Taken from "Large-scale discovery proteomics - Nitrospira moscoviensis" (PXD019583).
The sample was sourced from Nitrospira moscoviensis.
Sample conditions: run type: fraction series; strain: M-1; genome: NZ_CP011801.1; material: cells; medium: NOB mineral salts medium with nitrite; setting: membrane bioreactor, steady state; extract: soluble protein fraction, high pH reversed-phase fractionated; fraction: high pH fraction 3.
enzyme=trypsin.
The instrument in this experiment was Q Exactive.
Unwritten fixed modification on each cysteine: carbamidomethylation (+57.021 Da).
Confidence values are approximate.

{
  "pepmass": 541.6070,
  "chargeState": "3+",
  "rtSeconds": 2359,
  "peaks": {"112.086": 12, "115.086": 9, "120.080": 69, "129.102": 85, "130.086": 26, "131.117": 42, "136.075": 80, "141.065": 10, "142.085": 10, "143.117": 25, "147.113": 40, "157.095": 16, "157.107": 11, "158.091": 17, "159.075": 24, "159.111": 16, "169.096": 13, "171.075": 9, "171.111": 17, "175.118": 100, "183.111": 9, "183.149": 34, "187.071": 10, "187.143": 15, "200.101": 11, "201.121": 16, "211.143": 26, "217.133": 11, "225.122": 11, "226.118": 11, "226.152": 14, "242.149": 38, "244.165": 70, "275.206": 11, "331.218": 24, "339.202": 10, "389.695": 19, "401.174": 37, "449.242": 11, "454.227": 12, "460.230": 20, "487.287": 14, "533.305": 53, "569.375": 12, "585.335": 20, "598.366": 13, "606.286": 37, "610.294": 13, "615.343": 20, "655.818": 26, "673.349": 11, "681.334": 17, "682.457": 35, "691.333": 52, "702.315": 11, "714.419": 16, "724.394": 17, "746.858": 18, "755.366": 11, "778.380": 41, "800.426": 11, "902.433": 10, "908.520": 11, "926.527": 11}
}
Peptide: LQAVYESLGSEDRR
Match confidence: 99%
Lower-ranked matches: none close
Chemical formula: C68H111N21O25
Precursor error: -4.2 ppm
Backbone bonds with an ion: 7 of 13
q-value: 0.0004
Organism: Nitrospira moscoviensis
Fragment ions:
* 175.118 = y1
* 331.218 = y2
* 460.230 = y8++
* 606.286 = y10++
* 655.818 = y11++
* 691.333 = y12++
* 755.366 = y13++
* 242.149 = b2
* 157.107 = y1-H2O
* 158.091 = y1-NH3
* 702.315 = y6-NH3
* 902.433 = y8-NH3
* 746.858 = y13-NH3++
* 225.122 = b2-NH3
* 401.174 = int(EDR)
* 112.086 = immonium R-NH3
* 136.075 = immonium Y